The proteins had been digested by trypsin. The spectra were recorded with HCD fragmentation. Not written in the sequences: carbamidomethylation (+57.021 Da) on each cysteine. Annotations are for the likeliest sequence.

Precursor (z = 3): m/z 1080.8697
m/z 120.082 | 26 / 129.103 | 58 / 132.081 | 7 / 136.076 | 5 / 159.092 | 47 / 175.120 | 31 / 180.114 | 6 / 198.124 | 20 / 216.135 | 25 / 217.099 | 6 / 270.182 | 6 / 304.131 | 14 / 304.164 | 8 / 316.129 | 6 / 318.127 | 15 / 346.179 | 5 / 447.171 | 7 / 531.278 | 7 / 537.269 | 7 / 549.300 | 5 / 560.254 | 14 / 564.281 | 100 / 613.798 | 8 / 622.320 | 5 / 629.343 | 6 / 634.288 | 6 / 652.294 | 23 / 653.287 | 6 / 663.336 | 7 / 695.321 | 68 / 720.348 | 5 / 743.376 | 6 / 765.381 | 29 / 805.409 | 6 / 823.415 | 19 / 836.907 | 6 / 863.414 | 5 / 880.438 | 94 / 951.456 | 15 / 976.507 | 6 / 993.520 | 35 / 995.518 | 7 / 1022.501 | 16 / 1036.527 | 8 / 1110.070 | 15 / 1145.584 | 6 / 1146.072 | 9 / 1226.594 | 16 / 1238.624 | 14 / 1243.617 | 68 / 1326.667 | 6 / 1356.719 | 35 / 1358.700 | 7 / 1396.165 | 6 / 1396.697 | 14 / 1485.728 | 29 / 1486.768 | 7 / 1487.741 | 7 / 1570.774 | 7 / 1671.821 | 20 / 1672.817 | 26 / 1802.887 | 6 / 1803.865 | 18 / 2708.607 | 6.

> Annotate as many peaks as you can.
m/z 120.082: immonium F
m/z 136.076: immonium Y
m/z 159.092: immonium W
m/z 175.120: y1
m/z 198.124: internal SK-H2O
m/z 216.135: internal SK
m/z 217.099: b2-H2O
m/z 270.182: internal GVL
m/z 304.131: b3-H2O
m/z 304.164: y2
m/z 316.129: internal WE
m/z 318.127: internal MW
m/z 447.171: internal MWE
m/z 537.269: b5
m/z 560.254: internal LMWE
m/z 564.281: y4
m/z 613.798: b11++
m/z 622.320: y10++
m/z 634.288: b6-H2O
m/z 652.294: b6
m/z 663.336: b12++
m/z 695.321: y5
m/z 743.376: y12++
m/z 765.381: b7
m/z 805.409: y6-H2O
m/z 823.415: y6
m/z 863.414: y7-NH3
m/z 880.438: y7
m/z 951.456: b8
m/z 976.507: y8-NH3
m/z 993.520: y8
m/z 1022.501: b9
m/z 1036.527: y17++
m/z 1110.070: y18++
m/z 1145.584: y19++
m/z 1226.594: b11
m/z 1238.624: y20++
m/z 1243.617: y10
m/z 1356.719: y11
m/z 1396.165: y23++
m/z 1485.728: y12
m/z 1671.821: y13
m/z 1672.817: y13 M+1
m/z 1802.887: y14

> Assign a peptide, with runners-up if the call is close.
FSSKSDIWAFGVLMWEIYSLGKMPYER (confidence 0.99)

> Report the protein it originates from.
Tyrosine-protein kinase BTK (BTK, Q06187), residues 574 to 600.

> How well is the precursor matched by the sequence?
m/z calculated: 1080.8681. Resulting error: +1.5 ppm.